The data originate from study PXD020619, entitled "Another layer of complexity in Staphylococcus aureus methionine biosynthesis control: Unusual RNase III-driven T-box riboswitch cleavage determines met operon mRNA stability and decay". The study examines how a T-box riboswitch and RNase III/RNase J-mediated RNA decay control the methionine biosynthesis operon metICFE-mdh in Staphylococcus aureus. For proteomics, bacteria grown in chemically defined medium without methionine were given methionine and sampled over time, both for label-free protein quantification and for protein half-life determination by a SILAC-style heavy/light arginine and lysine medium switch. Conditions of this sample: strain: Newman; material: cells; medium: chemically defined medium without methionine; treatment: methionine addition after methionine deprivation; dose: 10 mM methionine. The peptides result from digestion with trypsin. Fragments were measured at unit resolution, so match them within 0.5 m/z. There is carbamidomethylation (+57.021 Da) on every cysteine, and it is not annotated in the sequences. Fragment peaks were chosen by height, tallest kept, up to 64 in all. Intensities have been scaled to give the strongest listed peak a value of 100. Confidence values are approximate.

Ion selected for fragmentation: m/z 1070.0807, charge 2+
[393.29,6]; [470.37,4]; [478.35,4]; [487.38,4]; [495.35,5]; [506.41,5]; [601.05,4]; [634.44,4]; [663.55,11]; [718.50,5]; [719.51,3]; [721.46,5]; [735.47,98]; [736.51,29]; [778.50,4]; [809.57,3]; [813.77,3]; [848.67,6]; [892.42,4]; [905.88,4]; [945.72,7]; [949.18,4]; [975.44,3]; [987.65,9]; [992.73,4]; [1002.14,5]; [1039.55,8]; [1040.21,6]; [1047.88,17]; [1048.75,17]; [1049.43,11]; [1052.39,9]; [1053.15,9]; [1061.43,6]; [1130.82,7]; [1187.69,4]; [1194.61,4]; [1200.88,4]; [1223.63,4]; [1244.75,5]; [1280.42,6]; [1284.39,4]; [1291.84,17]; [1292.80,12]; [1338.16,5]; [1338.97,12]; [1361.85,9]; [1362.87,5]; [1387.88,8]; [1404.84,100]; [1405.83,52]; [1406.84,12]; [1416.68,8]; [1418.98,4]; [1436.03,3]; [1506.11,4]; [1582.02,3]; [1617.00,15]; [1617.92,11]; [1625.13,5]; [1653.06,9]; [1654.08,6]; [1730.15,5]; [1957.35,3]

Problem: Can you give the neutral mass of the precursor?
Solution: Applying (m/z − 1.00728) × 2 yields 2138.147 Da.

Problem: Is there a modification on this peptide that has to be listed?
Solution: Yes. Mods: an acetaldehyde adduct on the N-terminus.

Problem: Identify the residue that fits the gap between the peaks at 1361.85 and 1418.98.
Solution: gap=57.13; residue=glycine (G); residue mass=57.02

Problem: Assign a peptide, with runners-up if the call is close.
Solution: [+26.0157]-RLNLPDLPTTTIGSFPQSR
Confidence in the match: probable

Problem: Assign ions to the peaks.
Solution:
487.38	y4
634.44	y5
721.46	y6
778.50	y7
992.73	y9
1194.61	y11
1291.84	y12
1404.84	y13
1617.00	y15
1730.15	y16
735.47	b6
848.67	b7
945.72	b8
1361.85	b12
1418.98	b13
1506.11	b14
1653.06	b15
470.37	y4-NH3
1387.88	y13-NH3
393.29	b3-NH3
506.41	b4-NH3
718.50	b6-NH3
1130.82	b10-NH3
1625.13	a15
1061.43	parent-H2O²⁺
736.51	b6 iso1
1292.80	y12 iso1
1362.87	b12 iso1
1405.83	y13 iso1
1617.92	y15 iso1
1654.08	b15 iso1

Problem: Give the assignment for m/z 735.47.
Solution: The peak at m/z 735.47 is the ion b6, which here means the first 6 residues (RLNLPD), charge 1+.

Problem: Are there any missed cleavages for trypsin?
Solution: Yes, 1; the enzyme did not cut after R1.

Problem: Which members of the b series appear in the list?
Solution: b6, b7, b8, b12, b13, b14 and b15.